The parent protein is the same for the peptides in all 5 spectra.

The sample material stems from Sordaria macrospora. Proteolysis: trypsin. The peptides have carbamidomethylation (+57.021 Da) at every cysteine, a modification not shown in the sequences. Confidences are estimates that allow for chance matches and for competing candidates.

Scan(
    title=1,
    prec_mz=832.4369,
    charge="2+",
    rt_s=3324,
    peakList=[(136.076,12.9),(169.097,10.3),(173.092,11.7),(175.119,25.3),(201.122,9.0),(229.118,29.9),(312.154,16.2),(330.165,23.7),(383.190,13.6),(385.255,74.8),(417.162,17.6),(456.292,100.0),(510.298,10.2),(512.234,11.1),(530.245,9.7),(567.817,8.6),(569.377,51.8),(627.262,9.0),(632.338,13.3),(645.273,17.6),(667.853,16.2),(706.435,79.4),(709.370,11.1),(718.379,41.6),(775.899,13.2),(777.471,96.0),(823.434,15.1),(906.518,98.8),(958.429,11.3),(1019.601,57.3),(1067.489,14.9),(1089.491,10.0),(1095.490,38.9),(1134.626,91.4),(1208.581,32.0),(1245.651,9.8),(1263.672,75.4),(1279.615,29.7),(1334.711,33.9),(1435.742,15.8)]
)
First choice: LDTAEDLEAHIAPLR - 99%
Ions assigned:
mz,ion
175.119,y1
385.255,y3
456.292,y4
569.377,y5
706.435,y6
777.471,y7
906.518,y8
1019.601,y9
510.298,y9++
1134.626,y10
567.817,y10++
1263.672,y11
632.338,y11++
1334.711,y12
667.853,y12++
1435.742,y13
718.379,y13++
775.899,y14++
229.118,b2
330.165,b3
530.245,b5
645.273,b6
958.429,b9
1095.490,b10
1208.581,b11
1279.615,b12
1245.651,y11-H2O
709.370,y13-H2O++
312.154,b3-H2O
383.190,b4-H2O
512.234,b5-H2O
627.262,b6-H2O
201.122,a2
823.434,parent-H2O++
169.097,internal-AP
173.092,internal-TA
417.162,internal-DTAE

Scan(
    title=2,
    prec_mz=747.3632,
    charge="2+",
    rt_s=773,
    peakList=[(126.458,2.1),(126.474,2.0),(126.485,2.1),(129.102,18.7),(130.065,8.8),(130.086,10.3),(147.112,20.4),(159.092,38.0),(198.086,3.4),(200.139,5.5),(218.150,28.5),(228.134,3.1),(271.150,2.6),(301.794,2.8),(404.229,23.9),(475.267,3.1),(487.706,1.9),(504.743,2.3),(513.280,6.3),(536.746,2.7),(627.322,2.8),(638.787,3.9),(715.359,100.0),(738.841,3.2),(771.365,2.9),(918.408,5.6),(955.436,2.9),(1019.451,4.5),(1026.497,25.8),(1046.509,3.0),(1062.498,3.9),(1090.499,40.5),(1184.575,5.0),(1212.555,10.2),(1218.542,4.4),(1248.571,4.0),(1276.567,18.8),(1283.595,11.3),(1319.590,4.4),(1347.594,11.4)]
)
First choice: NRLENGSM(+15.99)TAWAK - 99%
Ions assigned:
mz,ion
147.112,y1
218.150,y2
404.229,y3
475.267,y4
271.150,b2
513.280,b4
627.322,b5
771.365,b7
918.408,b8
1019.451,b9
1090.499,b10
1276.567,b11
638.787,b11++
1347.594,b12
129.102,y1-H2O
130.086,y1-NH3
200.139,y2-H2O
1026.497,b10-CH4SO
536.746,b10-H2O++
1062.498,a10
1248.571,a11
715.359,parent-CH4SO++
738.841,parent-NH3++
159.092,imm W

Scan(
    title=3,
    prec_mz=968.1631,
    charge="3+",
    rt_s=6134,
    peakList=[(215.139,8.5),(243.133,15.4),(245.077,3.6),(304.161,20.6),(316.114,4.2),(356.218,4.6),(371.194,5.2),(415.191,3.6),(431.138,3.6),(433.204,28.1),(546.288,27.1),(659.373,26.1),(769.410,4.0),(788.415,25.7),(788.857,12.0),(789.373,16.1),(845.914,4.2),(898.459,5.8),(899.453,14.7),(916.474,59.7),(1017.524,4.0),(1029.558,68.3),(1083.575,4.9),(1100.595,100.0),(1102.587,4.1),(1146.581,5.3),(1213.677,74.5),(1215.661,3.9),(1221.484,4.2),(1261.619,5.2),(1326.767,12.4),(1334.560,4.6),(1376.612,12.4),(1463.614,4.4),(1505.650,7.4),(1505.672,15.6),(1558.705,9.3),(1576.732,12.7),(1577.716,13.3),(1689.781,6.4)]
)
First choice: IELNGNKFTEDDEAIIALQELLEER - 99%
Ions assigned:
mz,ion
304.161,y2
433.204,y3
546.288,y4
659.373,y5
788.415,y6
1029.558,y8
1100.595,y9
1213.677,y10
1326.767,y11
243.133,b2
356.218,b3
769.410,b7
916.474,b8
1017.524,b9
1146.581,b10
1261.619,b11
1376.612,b12
1505.672,b13
1576.732,b14
788.857,b14++
1689.781,b15
415.191,y3-H2O
898.459,y7-H2O
1083.575,y9-NH3
899.453,b8-NH3
1558.705,b14-H2O
215.139,a2
245.077,internal-ED
316.114,internal-DEA
371.194,internal-LQE
431.138,internal-DDEA

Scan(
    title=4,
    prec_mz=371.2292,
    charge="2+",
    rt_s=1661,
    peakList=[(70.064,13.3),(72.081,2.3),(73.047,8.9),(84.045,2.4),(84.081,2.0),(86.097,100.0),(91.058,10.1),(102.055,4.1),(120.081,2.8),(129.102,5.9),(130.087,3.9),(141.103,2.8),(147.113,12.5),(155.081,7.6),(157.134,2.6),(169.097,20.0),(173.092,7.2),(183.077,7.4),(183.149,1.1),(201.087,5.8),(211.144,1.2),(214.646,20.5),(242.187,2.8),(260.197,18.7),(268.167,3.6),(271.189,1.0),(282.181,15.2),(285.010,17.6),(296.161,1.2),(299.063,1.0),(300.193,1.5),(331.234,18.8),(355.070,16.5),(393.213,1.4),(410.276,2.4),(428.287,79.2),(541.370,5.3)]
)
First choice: EALPALK - 99%
Ions assigned:
mz,ion
147.113,y1
260.197,y2
331.234,y3
428.287,y4
214.646,y4++
541.370,y5
271.189,y5++
201.087,b2
129.102,y1-H2O
130.087,y1-NH3
242.187,y2-H2O
410.276,y4-H2O
183.077,b2-H2O
296.161,b3-H2O
393.213,b4-H2O
102.055,a1
173.092,a2
141.103,internal-PA-CO
169.097,internal-PA
183.149,internal-LP-CO
211.144,internal-LP
282.181,internal-ALP
70.064,imm P
84.045,imm E-H2O
84.081,imm K-NH3
86.097,imm L/I

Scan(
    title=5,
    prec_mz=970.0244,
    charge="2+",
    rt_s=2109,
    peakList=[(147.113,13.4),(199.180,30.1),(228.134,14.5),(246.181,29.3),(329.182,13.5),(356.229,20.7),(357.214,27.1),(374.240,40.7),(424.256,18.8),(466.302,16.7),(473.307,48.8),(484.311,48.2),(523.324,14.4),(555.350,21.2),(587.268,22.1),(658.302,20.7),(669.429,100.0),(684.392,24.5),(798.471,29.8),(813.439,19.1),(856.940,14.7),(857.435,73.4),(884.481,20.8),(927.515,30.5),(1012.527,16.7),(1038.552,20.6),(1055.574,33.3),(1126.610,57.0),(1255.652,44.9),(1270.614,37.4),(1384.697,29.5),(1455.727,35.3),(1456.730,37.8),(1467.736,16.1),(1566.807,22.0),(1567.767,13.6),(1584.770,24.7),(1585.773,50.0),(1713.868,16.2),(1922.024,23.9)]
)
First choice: LIKEAEEAQEEPVVQVK - 99%
Ions assigned:
mz,ion
147.113,y1
246.181,y2
374.240,y3
473.307,y4
669.429,y6
798.471,y7
927.515,y8
1055.574,y9
1126.610,y10
1255.652,y11
1384.697,y12
1455.727,y13
1584.770,y14
856.940,y15++
484.311,b4
555.350,b5
684.392,b6
813.439,b7
1012.527,b9
1270.614,b11
356.229,y3-H2O
357.214,y3-NH3
1038.552,y9-NH3
466.302,b4-H2O
199.180,a2
228.134,internal-VQ
329.182,internal-KEA
424.256,internal-PVVQ
523.324,internal-PVVQV
1456.730,y13 13C

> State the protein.
Ran GTPase activating protein 1 (SMACR_02927, A0A8S8ZUX9).

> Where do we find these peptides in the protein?
LDTAEDLEAHIAPLR (17-31), NRLENGSMTAWAK (176-188), EALPALK (307-313), IELNGNKFTEDDEAIIALQELLEER (315-339), LIKEAEEAQEEPVVQVK (389-405).

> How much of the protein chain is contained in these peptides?
18% coverage, from 77 of 421 residues.